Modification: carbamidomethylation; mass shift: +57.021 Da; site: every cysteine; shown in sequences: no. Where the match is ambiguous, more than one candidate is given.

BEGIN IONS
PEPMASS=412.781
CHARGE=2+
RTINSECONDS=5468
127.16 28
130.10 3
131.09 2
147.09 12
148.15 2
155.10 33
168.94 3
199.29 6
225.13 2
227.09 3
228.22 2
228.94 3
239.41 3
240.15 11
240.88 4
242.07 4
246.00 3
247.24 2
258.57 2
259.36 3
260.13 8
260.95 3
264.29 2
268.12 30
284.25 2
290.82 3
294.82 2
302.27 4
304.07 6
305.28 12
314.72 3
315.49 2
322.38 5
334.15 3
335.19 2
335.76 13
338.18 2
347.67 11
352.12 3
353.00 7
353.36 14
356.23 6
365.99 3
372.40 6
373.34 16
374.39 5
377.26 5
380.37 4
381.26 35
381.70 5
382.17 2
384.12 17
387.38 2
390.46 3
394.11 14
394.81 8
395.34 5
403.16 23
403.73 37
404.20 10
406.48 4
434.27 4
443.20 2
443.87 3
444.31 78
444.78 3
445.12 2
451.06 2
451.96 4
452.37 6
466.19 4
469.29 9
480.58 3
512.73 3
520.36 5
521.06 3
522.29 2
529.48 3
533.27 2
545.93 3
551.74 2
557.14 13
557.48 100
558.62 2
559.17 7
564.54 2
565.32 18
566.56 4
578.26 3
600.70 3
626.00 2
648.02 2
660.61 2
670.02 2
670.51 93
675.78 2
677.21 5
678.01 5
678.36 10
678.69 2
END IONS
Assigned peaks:
- 147.09: y1
- 260.13: y2
- 373.34: y3
- 444.31: y4
- 557.48: y5
- 670.51: y6
- 335.76: y6^2+
- 155.10: b2
- 268.12: b3
- 381.26: b4
- 452.37: b5
- 565.32: b6
- 678.36: b7
- 130.10: y1-NH3
- 356.23: y3-NH3
- 434.27: b5-H2O
- 127.16: a2
- 240.15: a3
- 403.73: p-H2O^2+
- 374.39: y3 M+1
- 558.62: y5 M+1
Best candidate: GPLLALLK, probability 99%
Modifications: none | Formula: C40H73N9O9 | Explained intensity: 61% | Precursor neutral mass: 823.547 Da

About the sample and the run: Sample organism: Prymnesium parvum. Sample details: strain: 12B1; material: lyophilized cell pellet; extract: tryptic peptides (urea/SDS lysate). Protein cleavage by trypsin. How were the spectra acquired? On Orbitrap Fusion, using CID. Fragments were measured at unit resolution, so match them within 0.5 m/z.